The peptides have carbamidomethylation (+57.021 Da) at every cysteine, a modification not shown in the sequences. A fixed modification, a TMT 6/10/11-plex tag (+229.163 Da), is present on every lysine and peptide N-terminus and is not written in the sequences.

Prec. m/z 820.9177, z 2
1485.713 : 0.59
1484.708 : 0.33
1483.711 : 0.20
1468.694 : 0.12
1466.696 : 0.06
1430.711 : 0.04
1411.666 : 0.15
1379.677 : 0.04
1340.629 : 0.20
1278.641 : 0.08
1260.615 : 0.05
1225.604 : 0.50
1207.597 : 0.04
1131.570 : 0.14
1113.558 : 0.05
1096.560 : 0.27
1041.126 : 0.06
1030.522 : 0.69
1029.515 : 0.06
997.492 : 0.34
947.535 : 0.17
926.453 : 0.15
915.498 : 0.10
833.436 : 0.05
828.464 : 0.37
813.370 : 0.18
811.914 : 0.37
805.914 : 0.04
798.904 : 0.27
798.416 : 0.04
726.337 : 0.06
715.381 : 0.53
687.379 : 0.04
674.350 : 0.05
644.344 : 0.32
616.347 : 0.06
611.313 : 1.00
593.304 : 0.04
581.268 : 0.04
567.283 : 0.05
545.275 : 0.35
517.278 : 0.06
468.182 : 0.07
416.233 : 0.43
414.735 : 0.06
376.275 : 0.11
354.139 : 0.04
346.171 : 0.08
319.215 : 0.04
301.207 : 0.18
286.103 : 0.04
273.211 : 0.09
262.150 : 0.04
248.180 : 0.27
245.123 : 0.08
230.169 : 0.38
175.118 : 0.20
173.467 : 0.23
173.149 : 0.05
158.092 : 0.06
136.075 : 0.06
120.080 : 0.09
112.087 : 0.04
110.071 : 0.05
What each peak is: 175.12 -> y(1) +R; 262.15 -> y(2) +S; 611.31 -> y(5) +TFT; 726.34 -> y(6) +D; 813.37 -> y(7) +S; 926.45 -> y(8) +I; 997.49 -> y(9) +A; 1096.56 -> y(10) +V; 1225.60 -> y(11) +E; 1340.63 -> y(12) +D; 301.21 -> b(1) +A; 416.23 -> b(2) +D; 545.28 -> b(3) +E; 644.34 -> b(4) +V; 715.38 -> b(5) +A; 828.46 -> b(6) +I; 915.50 -> b(7) +S; 1030.52 -> b(8) +D; 1131.57 -> b(9) +T; 1278.64 -> b(10) +F; 1379.68 -> b(11) +T; 158.09 -> y(1)-NH3; 245.12 -> y(2)-NH3; 346.17 -> y(3)-NH3; 593.30 -> y(5)-H2O; 1207.60 -> y(11)-H2O; 1113.56 -> b(9)-H2O; 273.21 -> a(1); 517.28 -> a(3); 616.35 -> a(4); 811.91 -> prec-H2O 2+; 112.09 -> imm. R-NH3; 120.08 -> imm. F; 230.17 -> cleaved tag
Proposed peptides:
#1 ADEVAISDTFTSR	high, 99%
Modifications: only the fixed ones
Theoretical neutral mass: 1639.8256 Da
Precursor error: -2.9 ppm
Taxon: Chaetomium thermophilum
Observed mass: 1639.821 Da
Stretches of unproven order: none

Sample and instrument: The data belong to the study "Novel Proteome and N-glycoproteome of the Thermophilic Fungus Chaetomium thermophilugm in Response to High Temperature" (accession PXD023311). Sampled organism(s): Thermochaetoides thermophila. Experimental condition: strain: CGMCC 3.17990; material: mycelium; medium: CCM medium; time: 3 days growth; temperature: 30, 50 and 55 °C mixed in one TMT set; fraction: 6. Cleaved with trypsin. MS2 spectra: HCD, acquired on Q Exactive Plus.